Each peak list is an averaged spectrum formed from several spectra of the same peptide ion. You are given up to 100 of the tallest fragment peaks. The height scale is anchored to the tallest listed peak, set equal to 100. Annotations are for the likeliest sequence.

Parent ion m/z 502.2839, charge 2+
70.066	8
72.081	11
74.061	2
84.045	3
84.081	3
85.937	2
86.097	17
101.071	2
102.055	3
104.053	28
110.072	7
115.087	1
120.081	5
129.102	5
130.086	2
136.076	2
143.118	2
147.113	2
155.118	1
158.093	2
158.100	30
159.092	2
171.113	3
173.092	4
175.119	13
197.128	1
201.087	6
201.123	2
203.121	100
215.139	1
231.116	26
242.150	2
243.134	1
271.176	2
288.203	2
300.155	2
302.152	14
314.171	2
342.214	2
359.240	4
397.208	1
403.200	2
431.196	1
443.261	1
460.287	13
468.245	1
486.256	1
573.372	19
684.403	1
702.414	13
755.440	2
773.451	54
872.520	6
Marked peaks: 72.081 is immonium V | 74.061 is immonium T | 84.045 is immonium E-H2O | 86.097 is immonium L/I | 102.055 is immonium E | 104.053 is immonium M | 143.118 is int VA-CO | 158.093 is y1-NH3 | 171.113 is int VA | 173.092 is int TA | 175.119 is y1 | 197.128 is int LT-H2O | 201.087 is int AE | 203.121 is a2 | 215.139 is int LT | 231.116 is b2 | 243.134 is int EL | 271.176 is y2-NH3 | 288.203 is y2 | 300.155 is int VAE | 302.152 is b3 | 314.171 is int AEL | 342.214 is y3-NH3 | 359.240 is y3 | 403.200 is a4 | 431.196 is b4 | 443.261 is y4-NH3 | 460.287 is y4 | 573.372 is y5 | 684.403 is y6-H2O | 702.414 is y6 | 755.440 is y7-H2O | 773.451 is y7 | 872.520 is y8
Call: MVAELTALR
Confidence in the match: secure
Runners-up: none
Modifications: none
Theoretical neutral mass: 1002.5532 Da
Share of listed intensity explained: 82%
Cleavages seen: 8 of 8
Organism: Escherichia coli
Order not fixed by the main ion series: none

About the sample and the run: The sample is from Escherichia coli. Fragmented using HCD.